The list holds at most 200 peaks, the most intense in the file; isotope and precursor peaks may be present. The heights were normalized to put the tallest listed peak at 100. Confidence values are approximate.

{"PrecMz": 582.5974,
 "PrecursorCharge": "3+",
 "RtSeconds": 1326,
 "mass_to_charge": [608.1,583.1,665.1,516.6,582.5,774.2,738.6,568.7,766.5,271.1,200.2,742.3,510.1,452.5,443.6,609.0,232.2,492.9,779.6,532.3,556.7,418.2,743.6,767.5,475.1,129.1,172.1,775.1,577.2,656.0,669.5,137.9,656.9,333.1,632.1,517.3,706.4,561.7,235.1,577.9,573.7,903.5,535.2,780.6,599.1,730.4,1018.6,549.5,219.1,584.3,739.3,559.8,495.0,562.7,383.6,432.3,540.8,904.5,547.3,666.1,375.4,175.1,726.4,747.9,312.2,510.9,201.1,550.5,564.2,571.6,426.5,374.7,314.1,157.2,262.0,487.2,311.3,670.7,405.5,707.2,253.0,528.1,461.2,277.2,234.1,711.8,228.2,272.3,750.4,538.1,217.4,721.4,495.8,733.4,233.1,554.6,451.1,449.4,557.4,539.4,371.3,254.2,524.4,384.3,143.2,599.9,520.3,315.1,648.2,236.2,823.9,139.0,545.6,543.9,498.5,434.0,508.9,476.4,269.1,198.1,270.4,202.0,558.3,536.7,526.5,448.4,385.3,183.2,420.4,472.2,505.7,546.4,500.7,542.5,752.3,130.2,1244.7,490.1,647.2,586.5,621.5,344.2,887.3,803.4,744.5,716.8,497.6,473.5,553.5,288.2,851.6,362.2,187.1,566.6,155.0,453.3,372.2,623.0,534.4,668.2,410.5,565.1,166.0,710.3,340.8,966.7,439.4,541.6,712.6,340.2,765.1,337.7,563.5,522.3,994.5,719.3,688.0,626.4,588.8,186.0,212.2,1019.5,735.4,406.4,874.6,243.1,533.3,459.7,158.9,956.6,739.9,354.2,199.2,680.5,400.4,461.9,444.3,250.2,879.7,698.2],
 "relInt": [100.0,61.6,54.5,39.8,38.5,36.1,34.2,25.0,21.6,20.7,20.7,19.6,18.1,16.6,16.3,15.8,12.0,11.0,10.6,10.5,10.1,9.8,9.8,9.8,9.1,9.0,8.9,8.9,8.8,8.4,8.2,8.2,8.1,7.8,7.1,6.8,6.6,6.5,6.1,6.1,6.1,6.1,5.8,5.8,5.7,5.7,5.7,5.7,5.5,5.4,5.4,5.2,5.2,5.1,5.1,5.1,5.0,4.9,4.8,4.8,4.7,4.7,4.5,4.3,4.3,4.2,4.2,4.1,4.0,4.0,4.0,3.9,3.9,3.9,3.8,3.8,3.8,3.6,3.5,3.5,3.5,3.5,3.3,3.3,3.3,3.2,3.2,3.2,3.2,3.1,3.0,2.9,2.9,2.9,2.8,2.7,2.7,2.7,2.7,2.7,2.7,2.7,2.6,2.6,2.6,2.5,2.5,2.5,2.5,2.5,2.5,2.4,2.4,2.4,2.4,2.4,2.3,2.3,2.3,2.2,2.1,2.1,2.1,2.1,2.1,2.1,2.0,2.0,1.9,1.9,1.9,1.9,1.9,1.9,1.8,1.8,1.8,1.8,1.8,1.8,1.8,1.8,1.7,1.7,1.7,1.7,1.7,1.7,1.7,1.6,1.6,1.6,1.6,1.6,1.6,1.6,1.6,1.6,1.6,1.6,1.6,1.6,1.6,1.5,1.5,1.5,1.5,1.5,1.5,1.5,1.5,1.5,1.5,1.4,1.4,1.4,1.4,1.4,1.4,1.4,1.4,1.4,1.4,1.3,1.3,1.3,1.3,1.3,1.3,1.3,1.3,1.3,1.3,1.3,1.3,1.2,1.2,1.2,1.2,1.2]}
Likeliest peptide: (carb)-GVAM(ox)NPVDHPHGGGEGR
Est. probability: 0.75
Peak identities:
* 172.1 = a(2)
* 175.1 = y(1)
* 200.2 = b(2)
* 232.2 = y(2)
* 271.1 = b(3)
* 418.2 = b(4) or y(4)
* 452.5 = y(9)++
* 492.9 = y(14)+++
* 510.1 = y(10)++
* 516.6 = y(15)+++
* 532.3 = y(6)
* 533.3 = y(6) 13C
* 539.4 = b(10)++
* 608.1 = y(12)++ or b(11)++
* 656.0 = b(13)-H2O++ or y(13)-H2O++
* 665.1 = y(13)++ or b(13)++
* 669.5 = y(7)
* 670.7 = y(7) 13C
* 738.6 = y(14)++
* 766.5 = y(8)
* 767.5 = y(8) 13C
* 774.2 = y(15)++
* 903.5 = y(9)
* 1018.6 = y(10)
* 1019.5 = y(10) 13C

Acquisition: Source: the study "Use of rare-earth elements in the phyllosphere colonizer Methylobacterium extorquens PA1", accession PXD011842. Sample organism: Methylorubrum extorquens PA1. Cells lysed in 8 M urea by sonication, reduced with TCEP, alkylated with iodoacetamide, trypsin-digested, C18-desalted; nanoLC on a 50 cm EASY-Spray C18 column, Orbitrap Fusion DDA top-speed with HCD and ion-trap MS2. The sample: strain: PA1; material: bacterial cells. The peptides result from digestion with trypsin. The instrument was Orbitrap Fusion, and the fragmentation method was HCD. Fragments were measured at unit resolution, so match them within 0.5 m/z.